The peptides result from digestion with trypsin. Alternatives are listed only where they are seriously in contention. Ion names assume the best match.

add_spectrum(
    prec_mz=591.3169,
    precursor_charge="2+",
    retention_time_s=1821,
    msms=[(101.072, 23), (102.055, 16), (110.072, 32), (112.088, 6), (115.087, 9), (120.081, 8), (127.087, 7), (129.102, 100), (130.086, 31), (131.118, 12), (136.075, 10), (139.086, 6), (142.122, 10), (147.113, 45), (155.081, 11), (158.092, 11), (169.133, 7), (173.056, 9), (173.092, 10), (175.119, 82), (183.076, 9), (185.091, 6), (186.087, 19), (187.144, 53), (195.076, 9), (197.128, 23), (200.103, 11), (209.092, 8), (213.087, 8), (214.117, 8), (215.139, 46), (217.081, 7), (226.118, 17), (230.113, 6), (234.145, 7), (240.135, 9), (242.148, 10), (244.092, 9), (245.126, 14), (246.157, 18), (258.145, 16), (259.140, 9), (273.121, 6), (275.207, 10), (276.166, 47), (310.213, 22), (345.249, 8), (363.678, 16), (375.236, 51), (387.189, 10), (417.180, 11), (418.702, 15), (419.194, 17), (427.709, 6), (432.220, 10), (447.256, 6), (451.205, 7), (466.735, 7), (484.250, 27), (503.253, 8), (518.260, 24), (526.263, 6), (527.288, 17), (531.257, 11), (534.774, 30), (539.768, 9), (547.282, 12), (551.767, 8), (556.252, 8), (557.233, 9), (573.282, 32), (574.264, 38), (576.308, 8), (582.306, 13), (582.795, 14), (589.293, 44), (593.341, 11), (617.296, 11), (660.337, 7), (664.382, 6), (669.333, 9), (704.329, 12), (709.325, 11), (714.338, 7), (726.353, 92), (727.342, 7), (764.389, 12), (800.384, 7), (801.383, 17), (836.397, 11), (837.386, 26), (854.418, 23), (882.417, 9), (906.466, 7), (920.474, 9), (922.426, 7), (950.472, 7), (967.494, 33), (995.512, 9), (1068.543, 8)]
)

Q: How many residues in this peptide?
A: 10 residues long.

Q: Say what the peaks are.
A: 129.102: y1-H2O, 726.353: y6, 187.144: a2, 215.139: b2, 147.113: y1, 589.293: y5, 967.494: y8, 110.072: imm(H), 130.086: y1-NH3, 534.774: y9 2+, 484.250: y8 2+, 837.386: y7-NH3, 518.260: y4, 197.128: b2-H2O, 854.418: y7, 101.072: imm(Q), 310.213: b3-H2O, 186.087: int AN, 419.194: y7-NH3 2+, 363.678: y6 2+, 102.055: imm(E), 258.145: y2-H2O, 418.702: y7-H2O 2+, 582.306: prec-H2O 2+, 836.397: y7-H2O, 709.325: y6-NH3, 593.341: b5, 158.092: int AN-CO, 242.148: int LQ, 387.189: y3-NH3, 1068.543: y9, 576.308: b5-NH3, 950.472: y8-NH3, 451.205: int QHAN, 427.709: y7 2+, 526.263: y9-NH3 2+, 664.382: b6

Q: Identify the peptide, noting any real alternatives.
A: LTLQHANQEK
How sure: 99%
Likely also present: EAVGEKKEPQPSGPQPSGGAGGGGGK/4 at m/z 591.55, with 432.220: y6, 503.253: y7, 617.296: y9, 704.329: y10, 801.383: y11